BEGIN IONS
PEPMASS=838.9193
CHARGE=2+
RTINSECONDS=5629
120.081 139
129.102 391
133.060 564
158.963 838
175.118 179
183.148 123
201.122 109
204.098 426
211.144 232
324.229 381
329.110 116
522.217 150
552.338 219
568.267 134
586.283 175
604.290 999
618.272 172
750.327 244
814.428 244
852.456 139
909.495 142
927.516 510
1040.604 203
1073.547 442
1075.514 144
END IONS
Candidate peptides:
1) SKDSSVPLIIDSSGSAN	0.90
Modified residues: none
Elemental formula: C69H117N19O29
Calculated mass: 1675.8265 Da
Precursor error: -1.4 ppm
Matched intensity: 68%
Bond coverage: 7 of 16
Source protein: Iron transporter FTH1 (FTH1, P38310)
Position in protein: 449-465
Organism: Saccharomyces cerevisiae
Peaks accounted for: 133.06 y1; 204.10 y2; 522.22 y6; 750.33 y8; 1073.55 y11; 604.29 b6; 814.43 b8; 927.52 b9; 1040.60 b10; 586.28 b6-H2O; 909.50 b9-H2O; 183.15 int PL-CO; 211.14 int PL; 324.23 int PLI; 552.34 int PLIID

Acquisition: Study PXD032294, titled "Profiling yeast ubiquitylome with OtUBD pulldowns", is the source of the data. Source organism: Saccharomyces cerevisiae. Experimental condition: material: whole cell lysate, affinity pulldown eluate; medium: YPD; time: mid-exponential phase. Enzyme: trypsin. Data acquired on Q Exactive.